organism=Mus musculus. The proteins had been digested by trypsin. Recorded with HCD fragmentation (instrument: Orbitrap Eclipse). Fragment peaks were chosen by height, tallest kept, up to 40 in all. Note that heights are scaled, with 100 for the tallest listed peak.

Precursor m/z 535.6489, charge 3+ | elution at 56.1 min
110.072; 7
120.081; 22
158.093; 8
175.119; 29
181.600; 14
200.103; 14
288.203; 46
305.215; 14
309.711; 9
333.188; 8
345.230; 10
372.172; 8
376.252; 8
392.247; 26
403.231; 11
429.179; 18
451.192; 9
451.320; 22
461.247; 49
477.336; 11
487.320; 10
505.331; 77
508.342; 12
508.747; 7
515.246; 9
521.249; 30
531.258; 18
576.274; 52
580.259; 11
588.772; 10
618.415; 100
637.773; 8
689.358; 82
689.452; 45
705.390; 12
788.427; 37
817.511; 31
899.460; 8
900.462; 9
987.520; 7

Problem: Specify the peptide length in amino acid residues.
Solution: The peptide has 12 residues.

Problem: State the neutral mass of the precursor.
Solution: The calculation (m/z − 1.00728) × 3 returns 1603.925 Da.

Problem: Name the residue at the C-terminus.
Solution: Arginine, symbol R.

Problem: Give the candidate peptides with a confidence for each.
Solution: (tmtpro)-SILAQVLDQSAR (confidence 99%)

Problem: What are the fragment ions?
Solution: {"y1-NH3": 158.093, "y1": 175.119, "int AQ": 200.103, "tag ion": 305.215, "y3": 333.188, "b1": 392.247, "y4": 461.247, "a2": 477.336, "b2-H2O": 487.320, "b2": 505.331, "y5": 576.274, "b3": 618.415, "y6": 689.358, "b4": 689.452, "y7": 788.427, "b5": 817.511, "y8-NH3": 899.460, "y9": 987.520}

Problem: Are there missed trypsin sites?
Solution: None present.

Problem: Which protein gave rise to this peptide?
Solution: Programmed cell death protein 5 (Pdcd5, P56812), residues 42 to 53.

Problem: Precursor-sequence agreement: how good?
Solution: Error in ppm: +1.9 (calculated m/z 535.6479).

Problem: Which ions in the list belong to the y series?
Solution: y1, y3, y4, y5, y6, y7 and y9.